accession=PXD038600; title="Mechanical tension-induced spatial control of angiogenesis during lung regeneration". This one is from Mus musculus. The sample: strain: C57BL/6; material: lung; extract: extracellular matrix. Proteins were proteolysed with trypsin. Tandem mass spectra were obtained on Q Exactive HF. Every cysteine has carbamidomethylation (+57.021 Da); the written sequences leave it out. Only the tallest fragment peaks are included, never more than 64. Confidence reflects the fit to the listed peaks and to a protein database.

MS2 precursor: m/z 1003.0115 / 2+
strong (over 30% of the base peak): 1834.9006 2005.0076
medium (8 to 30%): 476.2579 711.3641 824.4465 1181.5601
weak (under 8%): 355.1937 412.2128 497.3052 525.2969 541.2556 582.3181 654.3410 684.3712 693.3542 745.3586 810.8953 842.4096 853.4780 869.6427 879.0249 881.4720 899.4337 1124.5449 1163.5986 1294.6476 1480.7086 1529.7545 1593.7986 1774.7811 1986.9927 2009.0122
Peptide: GLP[+15.9949]GALGEIGPQGPPGDPGFR
Posterior probability: 0.70
Other candidates: other - 0.30
Measured neutral mass: 2004.008 Da
Interpreted peaks: 355.1937: int LP[+15.9949]GA, 412.2128: b5, 476.2579: y4, 497.3052: a6, 525.2969: b6, 541.2556: int P[+15.9949]GALGE, 582.3181: b7, 693.3542: b8-H2O, 711.3641: b8, 745.3586: y7, 824.4465: b9, 842.4096: y8, 853.4780: a10, 881.4720: b10, 899.4337: y9, 1124.5449: y11, 1163.5986: b13, 1181.5601: y12, 1294.6476: y13, 1480.7086: y15, 1529.7545: b17, 1593.7986: y16, 1834.9006: y19, 2005.0076: prec